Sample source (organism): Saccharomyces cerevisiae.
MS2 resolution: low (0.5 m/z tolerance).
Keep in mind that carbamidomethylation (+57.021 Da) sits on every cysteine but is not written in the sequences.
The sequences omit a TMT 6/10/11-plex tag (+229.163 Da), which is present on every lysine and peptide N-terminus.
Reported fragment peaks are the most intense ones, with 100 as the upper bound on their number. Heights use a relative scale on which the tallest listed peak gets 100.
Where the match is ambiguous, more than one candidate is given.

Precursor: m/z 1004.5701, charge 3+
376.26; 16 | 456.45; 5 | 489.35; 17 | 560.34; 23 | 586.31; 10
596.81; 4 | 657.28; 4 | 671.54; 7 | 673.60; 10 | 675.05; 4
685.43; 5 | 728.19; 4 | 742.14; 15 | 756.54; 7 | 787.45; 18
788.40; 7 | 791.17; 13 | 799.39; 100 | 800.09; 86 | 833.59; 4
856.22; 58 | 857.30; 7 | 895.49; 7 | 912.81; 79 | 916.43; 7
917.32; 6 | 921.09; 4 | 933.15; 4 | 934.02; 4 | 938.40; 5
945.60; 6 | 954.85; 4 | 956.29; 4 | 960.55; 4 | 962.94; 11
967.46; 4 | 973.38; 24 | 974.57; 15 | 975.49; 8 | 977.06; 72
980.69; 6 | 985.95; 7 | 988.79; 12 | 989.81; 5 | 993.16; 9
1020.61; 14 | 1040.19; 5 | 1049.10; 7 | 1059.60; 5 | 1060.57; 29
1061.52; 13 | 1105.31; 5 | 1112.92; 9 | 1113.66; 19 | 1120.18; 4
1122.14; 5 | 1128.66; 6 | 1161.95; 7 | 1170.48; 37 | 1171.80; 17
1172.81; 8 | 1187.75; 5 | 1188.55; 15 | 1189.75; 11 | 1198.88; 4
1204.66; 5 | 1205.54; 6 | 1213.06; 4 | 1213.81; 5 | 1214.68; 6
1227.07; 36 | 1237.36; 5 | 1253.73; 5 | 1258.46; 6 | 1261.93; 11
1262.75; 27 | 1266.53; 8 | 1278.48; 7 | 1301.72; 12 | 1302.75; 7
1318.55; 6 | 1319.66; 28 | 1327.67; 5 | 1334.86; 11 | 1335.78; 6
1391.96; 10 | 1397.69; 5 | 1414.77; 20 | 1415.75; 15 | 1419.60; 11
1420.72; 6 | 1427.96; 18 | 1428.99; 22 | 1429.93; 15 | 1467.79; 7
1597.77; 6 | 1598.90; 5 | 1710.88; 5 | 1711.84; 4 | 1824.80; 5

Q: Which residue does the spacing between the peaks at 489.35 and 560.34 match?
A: gap=70.99; residue=alanine (A); residue mass=71.04

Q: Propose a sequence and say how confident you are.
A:
1. NLEAVRPSCIIDIIQSGENLALK (prob. 0.99)

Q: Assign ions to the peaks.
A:
y(1): 376.26
y(2): 489.35
y(3): 560.34
y(4): 673.60
y(5): 787.45
y(6): 916.43
y(8): 1060.57
y(9): 1188.55
y(10): 1301.72
y(11): 1414.77
y(18)^2: 1128.66
y(20)^2: 1213.81
y(22)^2: 1334.86
b(3): 586.31
b(4): 657.28
b(10)^2: 685.43
b(11)^2: 742.14
b(12): 1597.77
b(12)^2: 799.39
b(13): 1710.88
b(13)^2: 856.22
b(14)^2: 912.81
b(18)^2: 1112.92
b(19)^2: 1170.48
b(20)^2: 1227.07
b(21)^2: 1261.93
y(16)-H2O^2: 993.16
y(20)-H2O^2: 1204.66
b(6)-NH3: 895.49
y(5) iso1: 788.40
y(8) iso1: 1061.52
y(9) iso1: 1189.75
y(10) iso1: 1302.75
y(11) iso1: 1415.75
b(12) iso1: 1598.90
b(13) iso1: 1711.84

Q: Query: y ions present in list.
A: y1, y2, y3, y4, y5, y6, y8, y9, y10, y11, y18, y20 and y22.

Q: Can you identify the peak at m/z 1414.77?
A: At m/z 1414.77: y(11), corresponding to the last 11 residues (IIQSGENLALK), charge 1+.

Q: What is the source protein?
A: Cytoplasmic tRNA 2-thiolation protein 1 (NCS6, P53088), residues 267 to 289.

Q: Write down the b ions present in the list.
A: b3, b4, b10, b11, b12, b13, b14, b18, b19, b20 and b21.